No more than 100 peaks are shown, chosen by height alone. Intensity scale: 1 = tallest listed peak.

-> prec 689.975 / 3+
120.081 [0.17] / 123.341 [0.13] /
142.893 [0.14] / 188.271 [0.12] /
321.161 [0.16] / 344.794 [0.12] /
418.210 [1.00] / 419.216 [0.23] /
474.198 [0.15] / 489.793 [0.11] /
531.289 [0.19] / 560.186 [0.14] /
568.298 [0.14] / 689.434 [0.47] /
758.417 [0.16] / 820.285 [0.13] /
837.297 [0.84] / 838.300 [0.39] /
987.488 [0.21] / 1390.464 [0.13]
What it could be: {"C(+57.02)HFDYNPFNDNLIPC(+71.04)K": "toss-up, 40%"}
Precursor neutral mass: 2066.903 Da
Assigned peaks: imm F 120.081, y_2 321.161, y_3 418.210, y_3 M+1 419.216, internal PFND 474.198, y_4 531.289, b_4 560.186, y_6 758.417, b_6-NH3 820.285, b_6 837.297, b_6 M+1 838.300, y_8 987.488

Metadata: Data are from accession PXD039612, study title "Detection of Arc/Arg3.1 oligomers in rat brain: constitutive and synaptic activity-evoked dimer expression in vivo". The sample was sourced from Rattus norvegicus. The digesting enzyme was trypsin. How were the spectra acquired? On Orbitrap Exploris 480, using HCD.